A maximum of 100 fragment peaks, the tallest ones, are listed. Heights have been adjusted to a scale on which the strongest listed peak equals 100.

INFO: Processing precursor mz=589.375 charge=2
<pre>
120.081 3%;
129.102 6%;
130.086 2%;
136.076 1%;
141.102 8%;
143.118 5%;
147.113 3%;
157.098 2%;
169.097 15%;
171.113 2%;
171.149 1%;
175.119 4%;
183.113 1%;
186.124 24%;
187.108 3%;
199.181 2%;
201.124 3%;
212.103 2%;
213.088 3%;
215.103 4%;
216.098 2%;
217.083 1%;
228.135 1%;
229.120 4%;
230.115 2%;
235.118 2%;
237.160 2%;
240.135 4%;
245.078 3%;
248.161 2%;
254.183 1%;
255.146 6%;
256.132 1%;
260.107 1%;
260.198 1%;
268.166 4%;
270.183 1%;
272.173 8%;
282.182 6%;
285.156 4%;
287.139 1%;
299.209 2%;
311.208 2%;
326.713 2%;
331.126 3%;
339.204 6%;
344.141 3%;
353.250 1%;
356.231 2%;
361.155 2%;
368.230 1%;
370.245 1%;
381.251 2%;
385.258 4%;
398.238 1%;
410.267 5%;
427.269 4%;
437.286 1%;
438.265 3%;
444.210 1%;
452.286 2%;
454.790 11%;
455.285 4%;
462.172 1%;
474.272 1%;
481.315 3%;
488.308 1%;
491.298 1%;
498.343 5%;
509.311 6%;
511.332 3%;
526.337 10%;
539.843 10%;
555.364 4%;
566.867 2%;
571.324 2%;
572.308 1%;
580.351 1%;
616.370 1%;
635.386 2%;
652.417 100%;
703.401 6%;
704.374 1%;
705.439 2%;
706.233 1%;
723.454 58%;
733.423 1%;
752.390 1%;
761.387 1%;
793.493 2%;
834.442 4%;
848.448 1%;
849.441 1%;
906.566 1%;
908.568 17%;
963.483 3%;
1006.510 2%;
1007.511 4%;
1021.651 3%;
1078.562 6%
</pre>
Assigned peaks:
y1 +R: 175.12
y2 +P: 272.17
y3 +I: 385.26
y4 +I: 498.34
y5 +G: 555.36
y6 +P: 652.42
y6++: 326.71
y7 +A: 723.45
y8 +K(cam): 908.57
y8++: 454.79
y9 +L: 1021.65
y9++: 511.33
y10++ +G: 539.84
b2 +VG: 157.10
b3 +L: 270.18
b5 +K(cam)A: 526.34
b8 +PGI: 793.49
y2-NH3: 255.15
y3-NH3: 368.23
y4-NH3: 481.32
y6-NH3: 635.39
b4-H2O: 437.29
b5-NH3: 509.31
a2: 129.10
AP-CO internal: 141.10
GL-CO internal: 143.12
AP internal: 169.10
GL internal: 171.11
PGI internal: 268.17
LK(cam) internal: 299.21
APGI internal: 339.20
GLK(cam) internal: 356.23
LK(cam)A internal: 370.25
PGII internal: 381.25
GLK(cam)A internal: 427.27
Suggested sequence: VGLK(cam)APGIIPR 90%
Mods: carbamidomethylation on K4
Theoretical neutral mass: 1176.7343 Da
Intensity explained: 66%
Bonds covered: 10 of 10
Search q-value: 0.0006
Protein match: ATP synthase F(1) complex subunit alpha, mitochondrial (Atp5f1a, Q03265)
Protein positions: 172-182
Neutral mass: 1176.735 Da
Order taken from the database: none

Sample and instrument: The material is from Mus musculus. Recorded for this sample: material: liver; extract: carbamyl-lysine peptide immunoenrichment. Proteins were digested with trypsin. MS/MS on Orbitrap Fusion Lumos, fragmentation by HCD.